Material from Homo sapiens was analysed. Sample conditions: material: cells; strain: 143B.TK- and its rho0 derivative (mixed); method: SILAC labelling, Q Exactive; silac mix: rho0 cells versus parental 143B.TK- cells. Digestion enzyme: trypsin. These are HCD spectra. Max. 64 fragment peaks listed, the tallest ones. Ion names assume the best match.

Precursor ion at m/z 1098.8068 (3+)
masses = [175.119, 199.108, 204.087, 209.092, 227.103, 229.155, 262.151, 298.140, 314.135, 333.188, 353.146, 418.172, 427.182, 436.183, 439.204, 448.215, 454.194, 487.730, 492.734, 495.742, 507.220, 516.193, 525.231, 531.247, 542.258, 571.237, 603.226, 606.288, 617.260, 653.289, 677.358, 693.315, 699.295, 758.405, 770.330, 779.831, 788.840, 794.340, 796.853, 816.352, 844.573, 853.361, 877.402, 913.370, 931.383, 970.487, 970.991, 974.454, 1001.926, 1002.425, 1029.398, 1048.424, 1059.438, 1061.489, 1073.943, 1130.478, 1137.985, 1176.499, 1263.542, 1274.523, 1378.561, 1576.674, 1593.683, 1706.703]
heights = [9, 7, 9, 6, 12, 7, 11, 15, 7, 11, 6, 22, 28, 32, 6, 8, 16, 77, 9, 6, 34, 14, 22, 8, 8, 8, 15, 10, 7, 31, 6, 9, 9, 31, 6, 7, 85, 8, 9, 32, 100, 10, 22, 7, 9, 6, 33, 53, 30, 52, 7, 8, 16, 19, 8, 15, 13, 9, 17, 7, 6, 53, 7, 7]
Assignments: {"y1": 175.119, "internal PT": 199.108, "b2-NH3": 209.092, "internal PE": 227.103, "y2": 262.151, "internal PEA": 298.140, "internal SPE": 314.135, "y3": 333.188, "b4-NH3": 353.146, "internal PEAE": 427.182, "y9²⁺": 439.204, "y4": 448.215, "b5-NH3": 454.194, "y10²⁺": 487.730, "internal PTDSD": 516.193, "b6-NH3": 525.231, "y11²⁺": 531.247, "b6": 542.258, "internal PTDSDS": 603.226, "y6": 606.288, "b7-NH3": 653.289, "y7": 693.315, "y16-H2O²⁺": 779.831, "y16²⁺": 788.840, "b8-NH3": 816.352, "y17²⁺": 853.361, "y9": 877.402, "b9-NH3": 931.383, "y10": 974.454, "y20²⁺": 1001.926, "b10-NH3": 1002.425, "b11-NH3": 1059.438, "y11": 1061.489, "b12-NH3": 1130.478, "y24²⁺": 1137.985, "y13": 1263.542, "b14-NH3": 1274.523, "y14": 1378.561, "y16": 1576.674}
Best hit: QPGSTAQYDAGAGSPEAEPTDSDSPPSSSADASR selected as M+1
Confidence in the match: probable, 85%
Modified residues: none
Monoisotopic mass: 3292.3876 Da
Matched intensity: 66%
Source protein: Cyclin-G-associated kinase (GAK, O14976)
Residues: 757-790
Organism: Homo sapiens